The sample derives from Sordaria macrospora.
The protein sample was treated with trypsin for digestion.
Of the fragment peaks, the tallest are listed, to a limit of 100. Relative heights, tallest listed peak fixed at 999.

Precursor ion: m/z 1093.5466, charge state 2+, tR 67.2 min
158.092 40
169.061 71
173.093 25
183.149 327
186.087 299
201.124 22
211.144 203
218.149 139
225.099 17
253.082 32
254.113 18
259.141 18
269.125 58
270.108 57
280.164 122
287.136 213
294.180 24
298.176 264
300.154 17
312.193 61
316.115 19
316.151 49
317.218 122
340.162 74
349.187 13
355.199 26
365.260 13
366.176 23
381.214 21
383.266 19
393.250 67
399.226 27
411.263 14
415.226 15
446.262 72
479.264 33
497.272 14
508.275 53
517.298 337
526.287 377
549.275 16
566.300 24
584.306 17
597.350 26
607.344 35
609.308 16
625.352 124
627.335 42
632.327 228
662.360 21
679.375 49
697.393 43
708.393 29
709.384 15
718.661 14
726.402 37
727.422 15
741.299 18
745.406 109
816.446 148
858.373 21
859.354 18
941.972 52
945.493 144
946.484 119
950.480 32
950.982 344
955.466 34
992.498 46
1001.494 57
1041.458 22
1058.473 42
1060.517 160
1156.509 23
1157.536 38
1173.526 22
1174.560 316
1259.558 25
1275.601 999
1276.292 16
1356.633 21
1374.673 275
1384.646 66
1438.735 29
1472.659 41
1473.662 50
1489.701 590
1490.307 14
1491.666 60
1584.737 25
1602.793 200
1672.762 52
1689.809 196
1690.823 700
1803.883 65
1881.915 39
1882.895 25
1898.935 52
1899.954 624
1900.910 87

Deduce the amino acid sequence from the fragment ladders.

For precursor m/z 1093.5466 and charge 2+: neutral mass 2185.079 Da.

y ladder from the C-terminus, baseline water + proton = 19.018:
y2 218.149: +199.131 = a gap (could be A + K, in either order)
y3 317.218: +99.069 = V
y4 446.262: +129.044 = E
y5 517.298: +71.036 = A
y6 632.327: +115.029 = D
y7 745.406: +113.079 = L/I
y8 816.446: +71.040 = A
y9 945.493: +129.047 = E
y10 1060.517: +115.024 = D
y11 1174.560: +114.043 = N
y12 1275.601: +101.041 = T
y13 1374.673: +99.072 = V
y14 1489.701: +115.028 = D
y15 1602.793: +113.092 = L/I
y16 1689.809: +87.016 = S
y18 1899.954: +210.145 = a gap (could be L/I + P, in either order)
Interval from the last y ion to the full peptide (MH+): 286.13 = a gap of unknown composition

b ladder as read from the N-terminus, with a proton (1.007) as the base:
b2 186.087: +185.080 = a gap (could be A + N, or G + Q, in either order)
b3 287.136: +101.049 = T
b5 497.272: +210.136 = a gap (could be L/I + P, in either order)
b6 584.306: +87.034 = S
b7 697.393: +113.087 = L/I

So far the sequence reads <gap 185.080>T<gap 210.136>SLDVTNDEALDAEV<gap 199.131>, with masses in place of the unread parts. Mass does not tell L from I, so L stands for either.

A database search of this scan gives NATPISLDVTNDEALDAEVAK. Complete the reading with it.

The gap of 185.080 is NA, calculated 185.080.
The gap of 210.136 is PI, calculated 210.137.
The gap of 199.131 is AK, calculated 199.132.
Calculated mass 2185.075 Da; observed 2185.079 Da.

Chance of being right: 99%
Identified fragments: 158.09 is a2, 169.06 is b2-NH3, 173.09 is internal-AT, 183.15 is internal-PI-CO, 186.09 is b2, 201.12 is y2-NH3, 211.14 is internal-PI, 218.15 is y2, 259.14 is a3, 269.13 is b3-H2O, 270.11 is b3-NH3, 280.16 is internal-PIS-H2O, 287.14 is b3, 294.18 is internal-TPI-H2O, 298.18 is internal-PIS, 300.15 is internal-ALD, 312.19 is internal-TPI, 316.12 is internal-DEA, 316.15 is internal-SLD, 317.22 is y3, 366.18 is b4-H2O, 399.23 is internal-TPIS, 411.26 is internal-PISL, 446.26 is y4, 479.26 is b5-H2O, 497.27 is b5, 517.30 is y5, 526.29 is internal-PISLD, 566.30 is b6-H2O, 584.31 is b6, 625.35 is internal-PISLDV, 632.33 is y6, 679.38 is b7-H2O, 697.39 is b7, 745.41 is y7, 816.45 is y8, 941.97 is y18-NH3^2, 945.49 is y9, 950.48 is y18^2, 992.50 is y19-NH3^2, 1060.52 is y10, 1157.54 is y11-NH3, 1174.56 is y11, 1275.60 is y12, 1374.67 is y13, 1472.66 is y14-NH3, 1473.66 is y14-NH3+i, 1489.70 is y14, 1602.79 is y15, 1689.81 is y16, 1899.95 is y18